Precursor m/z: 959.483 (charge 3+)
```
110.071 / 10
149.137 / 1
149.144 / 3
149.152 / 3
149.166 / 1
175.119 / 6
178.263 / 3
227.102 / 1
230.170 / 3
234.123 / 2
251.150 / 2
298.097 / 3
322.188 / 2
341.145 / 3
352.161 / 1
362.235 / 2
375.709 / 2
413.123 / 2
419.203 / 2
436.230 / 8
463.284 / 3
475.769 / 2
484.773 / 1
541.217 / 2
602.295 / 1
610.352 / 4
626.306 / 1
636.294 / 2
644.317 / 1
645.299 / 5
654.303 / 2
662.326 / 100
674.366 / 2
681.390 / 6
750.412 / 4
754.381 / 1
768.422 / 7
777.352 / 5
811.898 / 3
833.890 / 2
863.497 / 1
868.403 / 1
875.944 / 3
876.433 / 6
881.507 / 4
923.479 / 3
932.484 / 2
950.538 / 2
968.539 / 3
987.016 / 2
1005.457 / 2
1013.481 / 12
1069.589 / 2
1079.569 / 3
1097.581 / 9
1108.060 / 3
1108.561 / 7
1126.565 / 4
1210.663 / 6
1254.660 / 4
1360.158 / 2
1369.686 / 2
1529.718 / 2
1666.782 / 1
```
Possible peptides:
1. GTFASLSELHC(+57.02)DK(+304.21)LHVDPENFR, 0.90
Mods: carbamidomethylation on C11 and a TMTpro tag on K13; Monoisotopic mass: 2875.4248 Da; Bonds covered: 7 of 21; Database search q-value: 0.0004; Precursor neutral mass: 2875.427 Da
Explained peaks:
- 175.12: y1
- 322.19: y2
- 436.23: y3
- 662.33: y5
- 777.35: y6
- 1013.48: y8
- 1126.57: y9
- 875.94: b13^2+
- 932.48: b14^2+
- 1108.06: b17^2+
- 419.20: y3-NH3
- 644.32: y5-H2O
- 645.30: y5-NH3
- 1108.56: y9-H2O
- 923.48: b14-H2O^2+
- 227.10: internal PE
- 251.15: internal LH
- 298.10: internal HC(+57.02)
- 341.15: internal PEN
- 352.16: internal HVD
- 413.12: internal HC(+57.02)D
- 110.07: imm. H

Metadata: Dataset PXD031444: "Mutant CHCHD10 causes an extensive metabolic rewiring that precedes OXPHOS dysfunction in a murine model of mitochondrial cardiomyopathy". Origin (species): Mus musculus. Sample details: material: heart. Digestion was done with trypsin. MS2 spectra: HCD, acquired on Orbitrap Fusion Lumos.